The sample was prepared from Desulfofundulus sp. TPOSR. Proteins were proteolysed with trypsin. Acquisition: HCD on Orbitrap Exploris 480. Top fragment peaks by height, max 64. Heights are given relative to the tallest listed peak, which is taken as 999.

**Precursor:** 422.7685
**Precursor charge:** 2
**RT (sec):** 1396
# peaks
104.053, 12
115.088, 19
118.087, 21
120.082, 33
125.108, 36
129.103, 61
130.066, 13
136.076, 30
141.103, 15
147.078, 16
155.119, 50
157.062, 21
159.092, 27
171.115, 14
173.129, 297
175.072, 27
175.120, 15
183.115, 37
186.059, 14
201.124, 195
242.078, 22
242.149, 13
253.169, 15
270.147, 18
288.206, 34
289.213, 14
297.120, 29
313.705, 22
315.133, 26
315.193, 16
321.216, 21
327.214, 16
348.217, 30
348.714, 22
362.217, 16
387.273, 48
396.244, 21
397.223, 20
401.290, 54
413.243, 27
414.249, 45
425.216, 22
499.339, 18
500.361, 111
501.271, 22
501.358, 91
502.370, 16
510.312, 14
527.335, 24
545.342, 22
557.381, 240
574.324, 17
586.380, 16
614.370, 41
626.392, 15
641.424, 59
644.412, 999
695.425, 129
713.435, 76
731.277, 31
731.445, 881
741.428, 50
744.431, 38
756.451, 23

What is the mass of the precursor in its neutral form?
A neutral mass of 843.522 Da follows from (m/z − 1.00728) × 2.

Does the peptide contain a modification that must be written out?
No, none to report.

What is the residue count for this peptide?
Residue count: 8.

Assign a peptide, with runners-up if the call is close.
LSSGLRIV
Certainty: 99%
Next best: none

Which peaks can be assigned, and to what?
644.41 -> y6 | 731.45 -> y7 | 173.13 -> a2 | 557.38 -> y5 | 201.12 -> b2 | 500.36 -> y4 | 713.44 -> y7-H2O | 387.27 -> y3 | 414.25 -> int(SGLR) | 614.37 -> b6 | 183.12 -> b2-H2O | 175.07 -> int(SS) | 313.71 -> y6-H2O 2+ | 118.09 -> y1 | 157.06 -> int(SS-H2O) | 270.15 -> b3-H2O | 147.08 -> int(SS-CO) | 327.21 -> int(GLR) | 171.12 -> int(GL)